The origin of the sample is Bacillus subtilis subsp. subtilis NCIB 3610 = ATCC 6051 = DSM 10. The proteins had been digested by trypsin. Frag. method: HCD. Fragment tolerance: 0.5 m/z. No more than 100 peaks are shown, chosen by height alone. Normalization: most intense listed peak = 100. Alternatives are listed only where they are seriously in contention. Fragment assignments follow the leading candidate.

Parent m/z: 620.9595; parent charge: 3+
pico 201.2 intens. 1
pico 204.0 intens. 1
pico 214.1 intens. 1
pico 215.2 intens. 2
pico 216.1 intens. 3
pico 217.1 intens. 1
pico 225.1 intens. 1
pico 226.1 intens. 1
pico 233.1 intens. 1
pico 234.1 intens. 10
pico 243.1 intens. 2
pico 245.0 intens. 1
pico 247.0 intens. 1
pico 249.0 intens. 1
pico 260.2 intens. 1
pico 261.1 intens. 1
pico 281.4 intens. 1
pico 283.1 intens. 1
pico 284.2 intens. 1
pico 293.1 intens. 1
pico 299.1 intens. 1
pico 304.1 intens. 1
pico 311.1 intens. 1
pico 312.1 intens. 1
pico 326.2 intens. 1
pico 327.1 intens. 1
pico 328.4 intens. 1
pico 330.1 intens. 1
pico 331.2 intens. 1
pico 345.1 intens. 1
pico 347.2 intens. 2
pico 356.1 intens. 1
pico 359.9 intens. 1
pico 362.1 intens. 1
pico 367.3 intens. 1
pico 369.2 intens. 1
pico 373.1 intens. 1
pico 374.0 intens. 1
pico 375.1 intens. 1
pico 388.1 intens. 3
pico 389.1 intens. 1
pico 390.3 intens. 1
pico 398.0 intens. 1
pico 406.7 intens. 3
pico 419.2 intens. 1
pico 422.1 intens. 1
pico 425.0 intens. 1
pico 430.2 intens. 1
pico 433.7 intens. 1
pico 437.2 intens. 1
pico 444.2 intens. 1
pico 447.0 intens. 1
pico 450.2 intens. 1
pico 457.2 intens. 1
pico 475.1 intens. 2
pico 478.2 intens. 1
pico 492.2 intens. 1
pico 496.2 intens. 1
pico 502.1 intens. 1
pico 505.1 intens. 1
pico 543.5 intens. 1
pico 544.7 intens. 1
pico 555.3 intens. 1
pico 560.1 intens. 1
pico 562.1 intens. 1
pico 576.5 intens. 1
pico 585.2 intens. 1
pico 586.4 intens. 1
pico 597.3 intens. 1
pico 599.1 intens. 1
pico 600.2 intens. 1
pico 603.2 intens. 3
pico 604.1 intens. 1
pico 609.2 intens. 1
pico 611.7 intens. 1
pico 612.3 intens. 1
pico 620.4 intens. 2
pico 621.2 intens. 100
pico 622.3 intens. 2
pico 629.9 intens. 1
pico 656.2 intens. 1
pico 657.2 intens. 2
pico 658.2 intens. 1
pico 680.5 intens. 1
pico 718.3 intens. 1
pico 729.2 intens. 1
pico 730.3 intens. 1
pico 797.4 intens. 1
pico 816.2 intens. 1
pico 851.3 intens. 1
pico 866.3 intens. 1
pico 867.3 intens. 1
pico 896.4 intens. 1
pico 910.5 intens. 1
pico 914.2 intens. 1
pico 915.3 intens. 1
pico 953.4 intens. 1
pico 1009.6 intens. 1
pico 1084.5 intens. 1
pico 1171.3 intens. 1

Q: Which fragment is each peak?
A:
* 437.2 = y3
* 600.2 = y4
* 729.2 = y5
* 866.3 = y6
* 433.7 = y6(2+)
* 953.4 = y7
* 1084.5 = y8
* 1171.3 = y9
* 680.5 = y11(2+)
* 260.2 = b2
* 502.1 = b4
* 603.2 = b5
* 243.1 = b2-NH3
* 585.2 = b5-H2O
* 604.1 = b5 iso1
* 730.3 = y5 iso1

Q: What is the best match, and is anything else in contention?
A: KMELTSSMSHEYYVR
How sure: almost certain, 99%

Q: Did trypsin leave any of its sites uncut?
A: Missed cleavages: 1; C-terminal to K1.